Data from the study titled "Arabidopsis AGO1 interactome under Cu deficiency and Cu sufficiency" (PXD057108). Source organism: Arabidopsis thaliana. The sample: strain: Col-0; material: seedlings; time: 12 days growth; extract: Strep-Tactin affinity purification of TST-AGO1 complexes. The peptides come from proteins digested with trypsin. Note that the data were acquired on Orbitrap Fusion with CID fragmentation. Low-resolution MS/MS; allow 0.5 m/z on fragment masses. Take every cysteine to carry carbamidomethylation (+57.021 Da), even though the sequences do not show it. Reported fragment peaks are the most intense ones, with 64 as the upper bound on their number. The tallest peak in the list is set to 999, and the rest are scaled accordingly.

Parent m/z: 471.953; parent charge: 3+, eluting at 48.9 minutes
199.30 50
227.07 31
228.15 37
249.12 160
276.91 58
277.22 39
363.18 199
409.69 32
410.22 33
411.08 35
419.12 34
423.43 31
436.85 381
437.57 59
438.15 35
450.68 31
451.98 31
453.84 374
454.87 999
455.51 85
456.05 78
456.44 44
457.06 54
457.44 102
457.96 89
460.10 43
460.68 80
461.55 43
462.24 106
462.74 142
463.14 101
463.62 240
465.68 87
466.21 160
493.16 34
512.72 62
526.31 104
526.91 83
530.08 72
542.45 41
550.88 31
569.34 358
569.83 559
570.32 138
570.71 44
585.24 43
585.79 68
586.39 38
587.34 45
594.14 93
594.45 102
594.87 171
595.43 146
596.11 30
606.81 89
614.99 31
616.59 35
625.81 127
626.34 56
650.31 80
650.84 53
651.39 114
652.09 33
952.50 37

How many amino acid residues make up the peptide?
It contains 12 residues.

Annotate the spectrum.
363.18 y3, 462.24 y4, 409.69 y7^2, 594.45 y10^2, 650.84 y11^2, 227.07 b2, 952.50 b8, 526.31 b9^2, 569.83 b10^2, 457.44 y8-H2O^2

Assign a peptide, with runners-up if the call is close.
1) ILQQLDKLVSTR, probability 99%

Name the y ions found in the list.
y3, y4, y7, y10 and y11.

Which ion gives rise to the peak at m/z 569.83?
It is b10^2 at m/z 569.83: the first 10 residues (ILQQLDKLVS), charge 2+.

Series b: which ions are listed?
b2, b8, b9 and b10.